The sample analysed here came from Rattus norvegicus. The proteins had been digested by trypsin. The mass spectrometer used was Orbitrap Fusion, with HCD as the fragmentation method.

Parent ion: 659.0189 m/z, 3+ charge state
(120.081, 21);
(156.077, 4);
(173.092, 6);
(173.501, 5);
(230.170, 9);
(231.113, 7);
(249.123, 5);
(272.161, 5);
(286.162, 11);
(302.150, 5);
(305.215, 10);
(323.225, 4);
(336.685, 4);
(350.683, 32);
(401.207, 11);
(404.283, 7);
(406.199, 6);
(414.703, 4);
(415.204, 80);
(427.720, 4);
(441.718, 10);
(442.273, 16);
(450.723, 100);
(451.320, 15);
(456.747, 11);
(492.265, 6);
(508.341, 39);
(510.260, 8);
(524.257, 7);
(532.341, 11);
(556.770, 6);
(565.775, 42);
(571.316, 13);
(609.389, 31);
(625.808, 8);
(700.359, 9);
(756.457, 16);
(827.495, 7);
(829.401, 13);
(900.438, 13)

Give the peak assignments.
450.723 is b5^2 | 415.204 is b4^2 | 565.775 is b7-H2O^2 | 508.341 is y2 | 350.683 is b3^2 | 609.389 is y3 | 120.081 is imm F | 756.457 is y4 | 442.273 is b1 | 451.320 is y1 | 571.316 is b2 | 900.438 is b5 | 829.401 is b4 | 286.162 is b2^2 | 305.215 is whole tag | 441.718 is b5-H2O^2 | 700.359 is b3 | 524.257 is b6^2 | 827.495 is y5 | 231.113 is int. FT-H2O | 173.092 is int. TA | 406.199 is b4-H2O^2 | 249.123 is int. FT

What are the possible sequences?
(+304.21)-HEEEAFTAFTGK(+304.21) (0.99)

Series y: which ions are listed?
y1, y2, y3, y4 and y5.